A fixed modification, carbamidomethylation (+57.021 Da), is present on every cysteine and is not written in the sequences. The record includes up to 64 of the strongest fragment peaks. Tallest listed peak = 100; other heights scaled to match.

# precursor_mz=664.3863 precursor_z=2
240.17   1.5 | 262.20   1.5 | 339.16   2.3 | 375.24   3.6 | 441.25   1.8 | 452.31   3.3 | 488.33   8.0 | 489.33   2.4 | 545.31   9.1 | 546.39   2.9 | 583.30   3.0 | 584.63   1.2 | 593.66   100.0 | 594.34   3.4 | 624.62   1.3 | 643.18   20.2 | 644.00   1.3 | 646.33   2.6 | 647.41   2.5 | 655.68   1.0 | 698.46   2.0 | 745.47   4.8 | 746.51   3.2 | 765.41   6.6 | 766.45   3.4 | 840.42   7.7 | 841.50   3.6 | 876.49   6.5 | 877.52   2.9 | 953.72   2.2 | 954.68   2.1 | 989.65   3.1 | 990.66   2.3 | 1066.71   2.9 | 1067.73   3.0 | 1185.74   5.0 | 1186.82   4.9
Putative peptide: (+43.01)-VPVLMSIGLIDK, good, 90%
Modified residues: carbamylation on the N-terminus
Elemental formula: C60H106N14O17S
Mass error: -0.0 ppm
Share of listed intensity explained: 77%
From protein: Cephalosporin-C deacetylase (cah, P94388)
Protein positions: 259-270
Assignments:
240.17   1.5 <b2> | 262.20   1.5 <y2> | 339.16   2.3 <b3> | 375.24   3.6 <y3> | 441.25   1.8 <unknown> | 452.31   3.3 <b4> | 488.33   8.0 <y4> | 489.33   2.4 <y4 13C> | 545.31   9.1 <y5> | 546.39   2.9 <y5 13C> | 583.30   3.0 <b5> | 584.63   1.2 <unknown> | 593.66   100.0 <y11^2> | 594.34   3.4 <unknown> | 624.62   1.3 <unknown> | 643.18   20.2 <unknown> | 644.00   1.3 <unknown> | 646.33   2.6 <unknown> | 647.41   2.5 <unknown> | 655.68   1.0 <unknown> | 698.46   2.0 <unknown> | 745.47   4.8 <y7> | 746.51   3.2 <unknown> | 765.41   6.6 <b7-H2O> | 766.45   3.4 <unknown> | 840.42   7.7 <b8> | 841.50   3.6 <b8 13C> | 876.49   6.5 <y8> | 877.52   2.9 <y8 13C> | 953.72   2.2 <b9> | 954.68   2.1 <unknown> | 989.65   3.1 <y9> | 990.66   2.3 <y9 13C> | 1066.71   2.9 <b10> | 1067.73   3.0 <unknown> | 1185.74   5.0 <y11> | 1186.82   4.9 <unknown>

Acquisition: This one is from Bacillus subtilis subsp. subtilis str. 168. Conditions of this sample: strain: 168 trp+; material: cells; extract: Lys-C digest; method: LTQ Orbitrap Elite, CID. MS2 fragmentation method: CID. Fragment m/z values are accurate only to about 0.5.